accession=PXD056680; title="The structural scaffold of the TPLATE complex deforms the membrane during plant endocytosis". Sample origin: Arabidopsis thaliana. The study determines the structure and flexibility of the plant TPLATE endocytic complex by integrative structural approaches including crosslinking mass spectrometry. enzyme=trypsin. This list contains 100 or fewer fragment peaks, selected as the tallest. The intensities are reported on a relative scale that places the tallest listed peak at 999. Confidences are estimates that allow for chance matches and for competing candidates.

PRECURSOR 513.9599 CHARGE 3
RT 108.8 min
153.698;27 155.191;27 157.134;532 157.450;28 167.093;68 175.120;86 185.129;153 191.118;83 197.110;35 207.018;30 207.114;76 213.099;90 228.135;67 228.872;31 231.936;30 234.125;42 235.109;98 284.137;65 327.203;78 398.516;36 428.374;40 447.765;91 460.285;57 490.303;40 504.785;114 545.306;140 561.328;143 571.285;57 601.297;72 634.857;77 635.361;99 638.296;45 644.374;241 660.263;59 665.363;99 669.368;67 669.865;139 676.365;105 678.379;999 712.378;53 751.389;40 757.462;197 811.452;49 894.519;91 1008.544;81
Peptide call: AISFLNHLVEIQR
Estimated confidence: 0.99
Theoretical neutral mass: 1538.8569 Da; Bond coverage: 9 of 12; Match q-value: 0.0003; Order taken from the database: A1-I2, E10-Q12
Peaks accounted for: 157.134 (a2), 175.120 (y1), 185.129 (b2), 207.114 (int. SF-CO), 228.135 (int. LN), 235.109 (int. SF), 447.765 (y7++), 504.785 (y8++), 545.306 (y4), 561.328 (y9++), 634.857 (y10++), 635.361 (y10++ isotope), 644.374 (y5), 669.368 (y11-H2O++), 669.865 (y11-NH3++), 678.379 (y11++), 757.462 (y6), 894.519 (y7)